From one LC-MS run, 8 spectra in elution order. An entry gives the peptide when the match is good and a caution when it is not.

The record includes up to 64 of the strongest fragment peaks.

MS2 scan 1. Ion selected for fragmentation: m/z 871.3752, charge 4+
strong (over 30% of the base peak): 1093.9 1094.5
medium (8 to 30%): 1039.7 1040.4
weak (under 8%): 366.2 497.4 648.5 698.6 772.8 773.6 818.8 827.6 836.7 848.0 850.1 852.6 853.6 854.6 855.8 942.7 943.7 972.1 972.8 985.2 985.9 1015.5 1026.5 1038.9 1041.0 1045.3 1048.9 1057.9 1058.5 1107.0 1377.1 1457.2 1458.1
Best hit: unknown

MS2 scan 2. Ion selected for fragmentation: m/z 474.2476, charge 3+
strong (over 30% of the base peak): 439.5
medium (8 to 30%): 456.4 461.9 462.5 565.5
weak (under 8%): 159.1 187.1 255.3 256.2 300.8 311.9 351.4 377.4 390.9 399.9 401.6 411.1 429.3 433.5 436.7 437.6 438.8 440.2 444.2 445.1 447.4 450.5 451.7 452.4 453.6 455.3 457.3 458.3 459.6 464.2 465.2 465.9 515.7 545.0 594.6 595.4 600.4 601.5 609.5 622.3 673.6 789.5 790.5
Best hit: unknown

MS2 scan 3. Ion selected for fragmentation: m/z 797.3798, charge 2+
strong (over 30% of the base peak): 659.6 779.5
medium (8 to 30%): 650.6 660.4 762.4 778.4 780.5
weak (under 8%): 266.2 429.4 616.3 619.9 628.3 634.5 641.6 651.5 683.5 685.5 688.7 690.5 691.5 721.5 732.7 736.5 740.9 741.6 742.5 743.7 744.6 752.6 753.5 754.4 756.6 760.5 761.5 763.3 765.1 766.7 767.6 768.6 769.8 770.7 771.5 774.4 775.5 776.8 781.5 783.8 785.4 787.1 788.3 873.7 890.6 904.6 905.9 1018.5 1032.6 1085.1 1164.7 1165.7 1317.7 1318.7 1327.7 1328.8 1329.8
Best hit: LYPTSC(pam)HTAC(cam)TLR
Conf.: fairly confident, 85%
Monoisotopic mass: 1592.7439 Da | Mass error: +0.7 ppm | Source protein: Lactadherin (MFGE8, Q08431)
Fragment annotation: y11++ = 659.6 | y11-H2O++ = 650.6 | y6 = 721.5 | y11 = 1317.7 | y11 iso1 = 1318.7 | b6 = 736.5 | y8 = 1032.6

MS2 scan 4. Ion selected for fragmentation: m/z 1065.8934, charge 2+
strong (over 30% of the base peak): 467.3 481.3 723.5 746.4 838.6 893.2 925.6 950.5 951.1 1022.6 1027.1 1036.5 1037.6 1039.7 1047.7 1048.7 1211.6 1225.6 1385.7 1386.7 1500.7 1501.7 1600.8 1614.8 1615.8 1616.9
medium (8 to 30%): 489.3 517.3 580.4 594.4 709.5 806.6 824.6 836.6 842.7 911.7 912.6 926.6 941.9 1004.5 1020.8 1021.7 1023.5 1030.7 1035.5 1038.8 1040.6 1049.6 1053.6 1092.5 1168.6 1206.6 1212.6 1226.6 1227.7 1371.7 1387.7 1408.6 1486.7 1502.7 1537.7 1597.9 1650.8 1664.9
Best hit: AC(cam)DGINDC(cam)GDQSDELC(cam)C(pam)K
Conf.: leaning, 75%
Fragment annotation: y13 = 1614.8 | y13 iso1 = 1615.8 | y11 = 1385.7 | y12 = 1500.7 | y7 = 925.6 | y11 iso1 = 1386.7 | y10 = 1225.6 | b7 = 746.4 | y12 iso1 = 1501.7 | y5 = 723.5 | y15++ = 893.2 | y16++ = 950.5 | y3 = 481.3 | y6 = 838.6 | y4 = 594.4 | y17-H2O++ = 1021.7 | b15 = 1650.8 | y10 iso1 = 1226.6 | b13 = 1408.6 | y17++ = 1030.7 | b5 = 517.3 | y7 iso1 = 926.6 | b11 = 1206.6 | a5 = 489.3 | y9 = 1168.6 | y8-H2O = 1035.5 | b14 = 1537.7 | y8 = 1053.6

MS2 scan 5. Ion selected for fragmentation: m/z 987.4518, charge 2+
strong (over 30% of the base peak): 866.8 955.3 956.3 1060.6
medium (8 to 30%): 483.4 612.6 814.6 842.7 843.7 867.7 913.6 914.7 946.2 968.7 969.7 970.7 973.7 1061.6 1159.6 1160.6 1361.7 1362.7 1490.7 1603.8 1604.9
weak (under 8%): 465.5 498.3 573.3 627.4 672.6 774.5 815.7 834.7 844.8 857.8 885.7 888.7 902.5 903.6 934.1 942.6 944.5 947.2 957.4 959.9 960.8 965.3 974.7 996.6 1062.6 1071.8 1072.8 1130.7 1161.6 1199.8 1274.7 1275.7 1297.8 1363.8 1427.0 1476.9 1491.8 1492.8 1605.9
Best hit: IQKLESDVSAQM(ox)EYC(cam)R isolated at M+1
Conf.: leaning, 65%
Lower-ranked matches: IQKLESDVSAQ(deam)M(ox)EYC(cam)R (doubtful, 20%)
Source protein: Fibrinogen beta chain (FGB, P02675)
Fragment annotation for the first candidate: y14++ = 866.8 | y8 = 1060.6 | y9 = 1159.6 | b8 = 913.6 | y8 iso1 = 1061.6 | y11 = 1361.7 | b7 = 814.6 | y12 = 1490.7 | y13 iso1 = 1604.9 | y11 iso1 = 1362.7 | y9 iso1 = 1160.6 | y13 = 1603.8 | b5 = 612.6 | y7 = 973.7 | b4 = 483.4 | b8 iso1 = 914.7 | y12 iso1 = 1491.8 | y10 = 1274.7 | y6 = 902.5 | y10 iso1 = 1275.7 | y7 iso1 = 974.7 | b11 = 1199.8 | b10 = 1071.8 | y3 = 498.3 | y5 = 774.5 | y4 = 627.4 | y6 iso1 = 903.6 | b7 iso1 = 815.7 | b10 iso1 = 1072.8 | b4-H2O = 465.5 | a8 = 885.7

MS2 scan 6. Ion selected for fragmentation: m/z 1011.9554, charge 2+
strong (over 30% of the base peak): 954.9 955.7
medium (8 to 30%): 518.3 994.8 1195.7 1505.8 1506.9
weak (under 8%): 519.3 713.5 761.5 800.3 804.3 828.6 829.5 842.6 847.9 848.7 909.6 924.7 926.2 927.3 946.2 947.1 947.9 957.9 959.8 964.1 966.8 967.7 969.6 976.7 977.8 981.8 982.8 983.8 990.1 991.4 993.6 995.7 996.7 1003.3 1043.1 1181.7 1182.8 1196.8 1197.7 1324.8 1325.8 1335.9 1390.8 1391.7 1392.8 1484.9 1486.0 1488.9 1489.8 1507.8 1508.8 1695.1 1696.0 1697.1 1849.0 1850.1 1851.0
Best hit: DGRPLC(cam)EPC(pam)YQDTLER
Conf.: leaning, 70%
Fragment annotation: y15++ = 954.9 | b12 = 1505.8 | y4 = 518.3 | b12 iso1 = 1506.9 | y9 = 1195.7 | y9 iso1 = 1196.8 | b7 = 828.6 | y4 iso1 = 519.3 | y13 = 1695.1 | prec-H2O++ = 1003.3 | b15 iso1 = 1850.1 | b15 = 1849.0 | b7 iso1 = 829.5 | b11 = 1390.8 | b11 iso1 = 1391.7 | y14++ = 926.2

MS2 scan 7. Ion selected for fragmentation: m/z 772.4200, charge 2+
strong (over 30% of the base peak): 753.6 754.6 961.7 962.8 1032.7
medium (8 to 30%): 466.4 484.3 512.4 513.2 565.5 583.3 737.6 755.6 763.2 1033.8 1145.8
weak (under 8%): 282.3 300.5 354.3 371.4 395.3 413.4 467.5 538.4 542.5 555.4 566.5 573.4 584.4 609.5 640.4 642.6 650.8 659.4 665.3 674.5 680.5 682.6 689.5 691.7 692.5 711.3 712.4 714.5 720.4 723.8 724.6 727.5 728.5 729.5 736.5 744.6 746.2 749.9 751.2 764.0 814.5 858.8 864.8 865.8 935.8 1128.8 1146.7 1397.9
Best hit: VSLVLAPALAAC(cam)GC(pam)K
Conf.: leaning, 65%
Fragment annotation: y9 = 961.7 | y9 iso1 = 962.8 | y10 = 1032.7 | b6 = 583.3 | b6-H2O = 565.5 | y11 = 1145.8 | y10 iso1 = 1033.8 | a5 = 484.3 | b5 = 512.4 | y11 iso1 = 1146.7 | y5 = 609.5 | y4 = 538.4 | b10 = 935.8 | b9 = 864.8 | y11++ = 573.4 | a4 = 371.4 | b6 iso1 = 584.4 | b6-H2O iso1 = 566.5 | y11-NH3 = 1128.8 | b14 = 1397.9 | b3-H2O = 282.3 | b9 iso1 = 865.8 | b3 = 300.5

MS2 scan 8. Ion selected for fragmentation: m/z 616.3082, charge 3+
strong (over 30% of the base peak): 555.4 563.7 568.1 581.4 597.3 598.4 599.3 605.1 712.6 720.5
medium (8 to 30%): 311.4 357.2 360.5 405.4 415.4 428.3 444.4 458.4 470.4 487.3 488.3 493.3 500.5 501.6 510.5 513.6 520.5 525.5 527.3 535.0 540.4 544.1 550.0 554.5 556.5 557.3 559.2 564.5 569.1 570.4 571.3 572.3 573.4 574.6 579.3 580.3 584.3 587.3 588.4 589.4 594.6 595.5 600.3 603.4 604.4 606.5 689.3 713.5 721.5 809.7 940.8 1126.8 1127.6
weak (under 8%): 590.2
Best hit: LDLQEIN(deam)NWVQAQM(ox)K
Conf.: leaning, 65%
Lower-ranked matches: LDLQEINN(deam)WVQAQM(ox)K (doubtful, 25%)
Too few site-determining ions to place the modification firmly.
Source protein: Pigment epithelium-derived factor (SERPINF1, P36955)
Fragment annotation for the first candidate: b5 = 599.3 | y9++ = 568.1 | b6 = 712.6 | y6 = 720.5 | b10-H2O++ = 605.1 | b5-H2O = 581.4 | b9-H2O++ = 555.4 | y5-NH3 = 604.4 | y4 = 493.3 | y11++ = 689.3 | y6 iso1 = 721.5 | b4 = 470.4 | y5++ = 311.4 | b5 iso1 = 600.3 | y5-H2O = 603.4

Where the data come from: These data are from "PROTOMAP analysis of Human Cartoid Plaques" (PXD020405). The sample is from Homo sapiens. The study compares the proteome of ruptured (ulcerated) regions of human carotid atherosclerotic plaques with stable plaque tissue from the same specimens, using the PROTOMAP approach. The sample: material: carotid atherosclerotic plaque tissue; clinical group: carotid atherosclerosis; method: SDS-PAGE in-gel tryptic digest, label-free LC-MS/MS; fraction: gel band 11. Digestion was done with trypsin. Peptide fragmentation: CID. The fragment scans are low resolution (about ±0.5 m/z).